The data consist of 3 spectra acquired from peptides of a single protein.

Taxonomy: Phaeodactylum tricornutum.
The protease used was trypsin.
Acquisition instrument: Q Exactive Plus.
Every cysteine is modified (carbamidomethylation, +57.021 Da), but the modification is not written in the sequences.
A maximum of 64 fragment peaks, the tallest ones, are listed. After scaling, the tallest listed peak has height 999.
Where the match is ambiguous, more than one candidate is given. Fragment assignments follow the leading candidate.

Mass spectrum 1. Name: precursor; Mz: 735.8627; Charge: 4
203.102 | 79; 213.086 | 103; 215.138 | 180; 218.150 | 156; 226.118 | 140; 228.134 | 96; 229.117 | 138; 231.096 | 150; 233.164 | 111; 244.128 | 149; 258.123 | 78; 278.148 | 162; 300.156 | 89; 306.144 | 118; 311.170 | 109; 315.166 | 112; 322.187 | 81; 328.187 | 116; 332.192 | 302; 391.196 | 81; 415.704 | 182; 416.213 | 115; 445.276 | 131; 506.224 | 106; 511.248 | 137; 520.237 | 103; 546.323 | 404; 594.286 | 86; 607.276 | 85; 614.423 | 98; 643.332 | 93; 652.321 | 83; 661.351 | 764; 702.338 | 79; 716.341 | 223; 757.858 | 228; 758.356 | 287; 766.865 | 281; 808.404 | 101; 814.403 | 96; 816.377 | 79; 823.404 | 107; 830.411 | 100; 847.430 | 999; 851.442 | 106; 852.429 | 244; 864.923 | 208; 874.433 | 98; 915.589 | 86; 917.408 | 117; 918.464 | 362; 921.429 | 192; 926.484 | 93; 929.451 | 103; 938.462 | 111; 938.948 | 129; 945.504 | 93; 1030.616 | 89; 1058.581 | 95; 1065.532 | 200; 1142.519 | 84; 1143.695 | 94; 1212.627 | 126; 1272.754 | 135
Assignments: y2 218.150, y3 332.192, y4 445.276, y5 546.323, y6 661.351, y7 847.430, y8 918.464, y9 1065.532, b2 244.128, b3 391.196, b4 520.237, b5 607.276, b8 921.429, b13++ 716.341, b14++ 766.865, b15++ 823.404, y3-NH3 315.166, y6-H2O 643.332, y7-NH3 830.411, y7-NH3++ 415.704, b2-H2O 226.118, b14-H2O++ 757.858, b14-NH3++ 758.356, b15-H2O++ 814.403, b16-H2O++ 864.923, b17-H2O++ 929.451, int. ET-CO 203.102, int. ET-H2O 213.086, int. TI 215.138, int. LN 228.134, int. ET 231.096, int. AW 258.123, int. PVN 311.170, int. PVNAE 511.248
Match: DKFESEGKPVNAETITEFAWDTLNAK
P(correct): 0.99

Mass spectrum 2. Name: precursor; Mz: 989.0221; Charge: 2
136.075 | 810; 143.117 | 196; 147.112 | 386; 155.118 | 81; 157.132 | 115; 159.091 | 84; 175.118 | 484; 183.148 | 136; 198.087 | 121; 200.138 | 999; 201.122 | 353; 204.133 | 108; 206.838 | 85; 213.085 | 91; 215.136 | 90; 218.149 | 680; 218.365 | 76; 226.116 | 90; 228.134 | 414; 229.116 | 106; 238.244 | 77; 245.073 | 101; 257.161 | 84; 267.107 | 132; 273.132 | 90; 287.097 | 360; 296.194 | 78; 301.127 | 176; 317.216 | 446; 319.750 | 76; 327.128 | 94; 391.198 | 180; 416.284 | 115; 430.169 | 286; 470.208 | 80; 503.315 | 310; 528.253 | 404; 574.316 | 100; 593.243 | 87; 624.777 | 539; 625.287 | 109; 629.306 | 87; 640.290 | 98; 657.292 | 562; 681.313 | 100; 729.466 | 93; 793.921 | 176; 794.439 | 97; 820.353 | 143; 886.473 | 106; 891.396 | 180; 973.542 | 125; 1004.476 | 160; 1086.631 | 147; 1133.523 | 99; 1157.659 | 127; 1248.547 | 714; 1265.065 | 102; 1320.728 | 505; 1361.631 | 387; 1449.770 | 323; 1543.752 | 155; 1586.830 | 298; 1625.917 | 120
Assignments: y1 147.112, y2 218.149, y3 317.216, y4 416.284, y5 503.315, y9 973.542, y10 1086.631, y11 1157.659, y12 1320.728, y13 1449.770, y14 1586.830, y14++ 793.921, b2 228.134, b3 391.198, b4 528.253, b5 657.292, b6 820.353, b7 891.396, b8 1004.476, b9 1133.523, b10 1248.547, b10++ 624.777, b11 1361.631, b11++ 681.313, y2-NH3 201.122, b13-H2O 1543.752, a2 200.138, int. DI 229.116, int. ED 245.073, int. HE 267.107, int. YH-CO 273.132, int. YH 301.127, int. YHE 430.169, imm. Y 136.075
Match: NLYHEYALEDILSVVAK
P(correct): 0.99

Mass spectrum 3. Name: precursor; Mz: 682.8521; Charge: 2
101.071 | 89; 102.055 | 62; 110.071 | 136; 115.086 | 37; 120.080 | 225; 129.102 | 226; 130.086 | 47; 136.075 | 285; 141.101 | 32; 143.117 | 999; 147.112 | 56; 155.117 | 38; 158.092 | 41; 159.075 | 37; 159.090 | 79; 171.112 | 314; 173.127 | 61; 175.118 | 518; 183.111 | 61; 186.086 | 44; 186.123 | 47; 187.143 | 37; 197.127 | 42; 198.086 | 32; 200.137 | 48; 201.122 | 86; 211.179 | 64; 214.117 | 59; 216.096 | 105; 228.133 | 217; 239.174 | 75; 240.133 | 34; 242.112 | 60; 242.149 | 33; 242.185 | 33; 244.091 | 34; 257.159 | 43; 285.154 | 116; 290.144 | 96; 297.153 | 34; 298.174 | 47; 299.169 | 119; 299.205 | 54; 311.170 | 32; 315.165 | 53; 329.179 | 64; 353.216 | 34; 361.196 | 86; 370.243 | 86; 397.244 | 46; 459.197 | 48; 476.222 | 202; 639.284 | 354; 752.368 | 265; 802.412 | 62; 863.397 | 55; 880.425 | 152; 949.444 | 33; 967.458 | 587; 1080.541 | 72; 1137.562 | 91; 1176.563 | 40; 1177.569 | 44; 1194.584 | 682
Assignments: y1 175.118, y2 290.144, y3 476.222, y4 639.284, y5 752.368, y6 880.425, y7 967.458, y8 1080.541, y9 1137.562, y10 1194.584, b2 171.112, b3 228.133, b4 285.154, y1-NH3 158.092, y3-NH3 459.197, y6-NH3 863.397, y7-H2O 949.444, y10-H2O 1176.563, a2 143.117, a3 200.137, a4 257.159, int. LS-CO 173.127, int. LS-H2O 183.111, int. SQ-H2O 198.086, int. LS 201.122, int. VGG 214.117, int. SQ 216.096, int. QL 242.149, int. LSQ-H2O 311.170, int. GGLS 315.165, int. LSQ 329.179, imm. Q 101.071, imm. Y 136.075, imm. W 159.090, y10-H2O isotope 1177.569
Match: AVGGLSQLYWDR
P(correct): 0.99

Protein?
Citrate synthase (PHATRDRAFT_30145, B7G9P5).

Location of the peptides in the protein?
NLYHEYALEDILSVVAK (199-215), DKFESEGKPVNAETITEFAWDTLNAK (322-347), AVGGLSQLYWDR (437-448).

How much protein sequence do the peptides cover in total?
Coverage 12% (55/471 residues).